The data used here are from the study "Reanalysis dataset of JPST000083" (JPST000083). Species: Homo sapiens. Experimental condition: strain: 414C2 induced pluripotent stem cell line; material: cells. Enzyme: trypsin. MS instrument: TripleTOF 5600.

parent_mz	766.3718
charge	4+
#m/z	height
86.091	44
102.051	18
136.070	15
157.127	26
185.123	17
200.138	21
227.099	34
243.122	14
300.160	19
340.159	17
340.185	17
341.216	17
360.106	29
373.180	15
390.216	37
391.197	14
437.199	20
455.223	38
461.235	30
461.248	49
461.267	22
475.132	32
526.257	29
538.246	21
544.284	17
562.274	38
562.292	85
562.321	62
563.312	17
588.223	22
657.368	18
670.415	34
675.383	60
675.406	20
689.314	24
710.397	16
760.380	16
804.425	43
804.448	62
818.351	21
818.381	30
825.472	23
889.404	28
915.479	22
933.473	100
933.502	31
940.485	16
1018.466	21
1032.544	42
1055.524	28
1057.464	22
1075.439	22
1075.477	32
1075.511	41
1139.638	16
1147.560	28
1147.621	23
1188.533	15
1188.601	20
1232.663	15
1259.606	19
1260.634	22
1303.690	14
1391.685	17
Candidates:
- AIPELDAYEAEGLALDDEDVEELTASQR | 0.90
Mods: none
Matched intensity: 36%
Bond coverage: 9 of 27
From protein: DNA replication licensing factor MCM2 (MCM2, P49736)
Species: Homo sapiens
Order not shown by the fragments: A1-G12, L13-E18, S26-R28
Explained peaks: 360.106 = int DDE, 373.180 = y3-NH3, 390.216 = y3, 461.248 = y4, 475.132 = int DDED, 526.257 = int PELDA, 544.284 = y5-H2O, 562.292 = y5, 657.368 = y6-H2O, 675.383 = y6, 689.314 = int PELDAY, 804.425 = y7, 933.473 = y8, 1032.544 = y9, 1055.524 = b10-H2O, 1147.560 = y10, 1259.606 = b12